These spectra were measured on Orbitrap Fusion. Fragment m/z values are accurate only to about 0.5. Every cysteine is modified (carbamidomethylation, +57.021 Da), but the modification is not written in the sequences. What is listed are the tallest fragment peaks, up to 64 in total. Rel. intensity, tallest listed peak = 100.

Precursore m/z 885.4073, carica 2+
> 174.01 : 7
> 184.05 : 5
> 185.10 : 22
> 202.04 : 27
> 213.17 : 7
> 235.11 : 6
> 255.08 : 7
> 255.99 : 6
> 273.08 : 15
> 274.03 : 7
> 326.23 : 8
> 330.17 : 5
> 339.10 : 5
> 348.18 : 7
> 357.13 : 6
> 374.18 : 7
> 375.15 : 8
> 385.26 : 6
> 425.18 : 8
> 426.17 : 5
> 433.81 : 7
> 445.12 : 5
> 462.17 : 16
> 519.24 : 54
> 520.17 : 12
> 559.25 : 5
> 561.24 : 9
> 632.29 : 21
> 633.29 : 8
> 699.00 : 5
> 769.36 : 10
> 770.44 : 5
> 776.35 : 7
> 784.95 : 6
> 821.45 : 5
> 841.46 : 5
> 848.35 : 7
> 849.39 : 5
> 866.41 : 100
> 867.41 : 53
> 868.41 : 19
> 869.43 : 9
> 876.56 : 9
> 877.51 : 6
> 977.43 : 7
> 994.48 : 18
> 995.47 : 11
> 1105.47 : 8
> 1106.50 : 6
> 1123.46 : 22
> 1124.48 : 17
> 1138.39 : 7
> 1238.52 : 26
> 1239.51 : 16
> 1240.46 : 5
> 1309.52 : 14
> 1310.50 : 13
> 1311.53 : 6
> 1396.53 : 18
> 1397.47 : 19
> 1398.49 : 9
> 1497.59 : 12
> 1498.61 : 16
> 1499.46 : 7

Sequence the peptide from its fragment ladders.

Given a precursor m/z of 885.4073 and a charge of 2+, the neutral mass equals 1768.800 Da.

y ions read from the C-terminal end; the starting point is water plus a proton (19.018):
y ion 185.10: +166.08 = residues not identified by this step
y ion 348.18: +163.08 = Y
y ion 462.17: +113.99 = N
y ion 519.24: +57.07 = G
y ion 632.29: +113.05 = L/I
y ion 769.36: +137.07 = H
y ion 866.41: +97.05 = P
y ion 994.48: +128.07 = K/Q
y ion 1123.46: +128.98 = E
y ion 1238.52: +115.06 = D
y ion 1309.52: +71.00 = A
y ion 1396.53: +87.01 = S
y ion 1497.59: +101.06 = T
Gap between the last y ion and the whole peptide (MH+): 272.22 = residues not identified by this step

From the N-terminus, the b series, with one proton (1.007) as its origin:
b2 202.04: +201.03 = tentatively N + S, order unknown
b3 273.08: +71.04 = A
b4 374.18: +101.10 = T
b ion 776.35: +402.17 = residues not identified by this step
b ion 1138.39: +362.04 = residues not identified by this step

These singly charged ions give only part of the sequence: [201.03]ATSADE(K/Q)PHLGNY[166.08]. Any L could be I.

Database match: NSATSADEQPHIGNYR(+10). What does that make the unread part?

201.03 = NS (calculated 201.075)
166.08 = R(+10) (calculated 166.109)
The peptide's calculated mass is 1768.800 Da.

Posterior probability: 0.99
Interpreted peaks: 174.01 (a(2)); 184.05 (b(2)-H2O); 185.10 (y(1)); 202.04 (b(2)); 255.08 (b(3)-H2O); 273.08 (b(3)); 330.17 (y(2)-H2O); 348.18 (y(2)); 357.13 (b(4)-NH3); 374.18 (b(4)); 445.12 (y(3)-NH3); 462.17 (y(3)); 519.24 (y(4)); 520.17 (y(4) isotope); 632.29 (y(5)); 633.29 (y(5) isotope); 699.00 (y(12)^2); 769.36 (y(6)); 770.44 (y(6) isotope); 776.35 (b(8)); 848.35 (y(7)-H2O); 866.41 (y(7)); 867.41 (y(7) isotope); 876.56 (parent-H2O^2); 977.43 (y(8)-NH3); 994.48 (y(8)); 995.47 (y(8) isotope); 1105.47 (y(9)-H2O); 1123.46 (y(9)); 1124.48 (y(9) isotope); 1138.39 (b(11)); 1238.52 (y(10)); 1239.51 (y(10) isotope); 1309.52 (y(11)); 1310.50 (y(11) isotope); 1396.53 (y(12)); 1397.47 (y(12) isotope); 1497.59 (y(13))